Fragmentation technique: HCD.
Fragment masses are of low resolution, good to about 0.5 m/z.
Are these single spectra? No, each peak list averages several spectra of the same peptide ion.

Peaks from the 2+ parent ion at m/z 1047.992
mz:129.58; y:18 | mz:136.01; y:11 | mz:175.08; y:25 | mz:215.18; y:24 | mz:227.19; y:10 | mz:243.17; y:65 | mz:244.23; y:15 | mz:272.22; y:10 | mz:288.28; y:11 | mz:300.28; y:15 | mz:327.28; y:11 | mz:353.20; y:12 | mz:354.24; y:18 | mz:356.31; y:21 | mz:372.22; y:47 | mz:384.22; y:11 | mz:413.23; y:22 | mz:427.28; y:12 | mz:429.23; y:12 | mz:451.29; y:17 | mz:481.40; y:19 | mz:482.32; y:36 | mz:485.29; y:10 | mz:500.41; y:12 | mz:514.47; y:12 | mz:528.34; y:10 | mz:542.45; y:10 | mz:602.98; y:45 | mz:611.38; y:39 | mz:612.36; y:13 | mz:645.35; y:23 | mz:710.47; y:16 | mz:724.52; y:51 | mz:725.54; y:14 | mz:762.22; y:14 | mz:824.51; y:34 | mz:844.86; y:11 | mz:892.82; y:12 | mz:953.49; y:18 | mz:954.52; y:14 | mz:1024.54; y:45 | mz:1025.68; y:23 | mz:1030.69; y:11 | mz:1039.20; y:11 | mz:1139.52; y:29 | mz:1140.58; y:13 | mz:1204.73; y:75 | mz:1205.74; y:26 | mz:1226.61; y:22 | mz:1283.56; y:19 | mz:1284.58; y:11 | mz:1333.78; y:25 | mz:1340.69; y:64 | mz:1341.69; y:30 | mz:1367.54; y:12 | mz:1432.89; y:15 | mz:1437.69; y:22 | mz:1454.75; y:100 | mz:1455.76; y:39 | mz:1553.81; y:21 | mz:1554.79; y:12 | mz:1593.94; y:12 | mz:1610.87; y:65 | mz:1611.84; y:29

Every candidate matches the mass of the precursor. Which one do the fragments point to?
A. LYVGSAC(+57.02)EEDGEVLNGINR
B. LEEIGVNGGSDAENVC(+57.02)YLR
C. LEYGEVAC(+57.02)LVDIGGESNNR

LEEIGVNGGSDAENVC(+57.02)YLR, option B.

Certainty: 0.99
Assignments: {"y13": 1454.75, "y15": 1610.87, "b2": 243.17, "y12": 1340.69, "b3": 372.22, "y8": 1024.54, "y13 isotope": 1455.76, "y4": 611.38, "y6": 824.51, "y12 isotope": 1341.69, "y9": 1139.52, "y15 isotope": 1611.84, "y1": 175.08, "a2": 215.18, "y8 isotope": 1025.68, "y13-17": 1437.69, "y10": 1226.61, "y14": 1553.81, "y11": 1283.56, "y7": 953.49, "b3-18": 354.24, "y3": 451.29, "y5": 710.47, "y7 isotope": 954.52, "y4 isotope": 612.36, "y9 isotope": 1140.58, "y14 isotope": 1554.79, "prec-18^2+": 1039.20, "y11 isotope": 1284.58, "y2": 288.28, "imm. Y": 136.01, "b5": 542.45, "b4": 485.29}